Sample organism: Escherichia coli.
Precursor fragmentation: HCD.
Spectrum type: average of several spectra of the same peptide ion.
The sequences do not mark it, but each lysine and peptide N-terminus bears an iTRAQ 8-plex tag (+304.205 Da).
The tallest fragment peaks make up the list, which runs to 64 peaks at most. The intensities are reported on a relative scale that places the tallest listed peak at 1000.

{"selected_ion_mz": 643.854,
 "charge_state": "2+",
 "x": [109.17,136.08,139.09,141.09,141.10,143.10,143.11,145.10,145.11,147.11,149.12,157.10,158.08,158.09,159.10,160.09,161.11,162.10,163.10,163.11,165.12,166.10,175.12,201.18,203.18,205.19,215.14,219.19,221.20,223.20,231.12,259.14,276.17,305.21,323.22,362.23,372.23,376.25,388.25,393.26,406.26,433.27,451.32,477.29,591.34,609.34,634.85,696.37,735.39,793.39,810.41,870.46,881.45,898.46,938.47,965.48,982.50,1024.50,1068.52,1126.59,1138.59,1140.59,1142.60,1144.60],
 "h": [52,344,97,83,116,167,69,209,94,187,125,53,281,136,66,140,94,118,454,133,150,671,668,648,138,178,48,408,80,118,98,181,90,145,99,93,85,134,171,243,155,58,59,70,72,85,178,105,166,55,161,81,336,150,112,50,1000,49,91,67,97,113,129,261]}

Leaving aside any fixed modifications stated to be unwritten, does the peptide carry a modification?
No.

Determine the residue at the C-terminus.
Arginine, i.e. R.

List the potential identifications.
- TANSGYLTR (confidence 0.99)

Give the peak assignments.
{"175.12": "y1+", "276.17": "y2+", "609.34": "y5+", "696.37": "y6+", "810.41": "y7+", "881.45": "y8+", "406.26": "b1+", "477.29": "b2+", "591.34": "b3+", "735.39": "b5+", "898.46": "b6+", "158.09": "y1-NH3+", "259.14": "y2-NH3+", "372.23": "y3-NH3+", "793.39": "y7-NH3+", "870.46": "a6+", "634.85": "precursor-H2O++", "136.08": "imm. Y", "305.21": "whole tag"}

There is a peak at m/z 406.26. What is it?
Peak m/z 406.26 -> b1+: the first residue (T), charge 1+.

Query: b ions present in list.
b1, b2, b3, b5 and b6.

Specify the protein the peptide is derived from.
DNA-directed RNA polymerase subunit beta' (rpoC, P0A8T7), residues 790 to 798.